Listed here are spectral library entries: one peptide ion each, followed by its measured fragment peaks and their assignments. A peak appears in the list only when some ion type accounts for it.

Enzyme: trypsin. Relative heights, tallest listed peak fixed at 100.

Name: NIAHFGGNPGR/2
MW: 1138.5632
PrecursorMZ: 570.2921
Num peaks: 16
269.124 2 internal-GNP
312.171 4 y3-NH3
329.197 5 y3
436.237 3 b4
483.231 5 b10^2+
500.263 3 y5
555.305 7 a5
557.281 50 y6
561.779 6 precursor-NH3^2+
583.298 7 b5
697.340 3 b7
704.348 100 y7
811.385 8 b8
841.411 52 y8
895.425 2 y9-NH3
912.447 54 y9
Conf.: 99%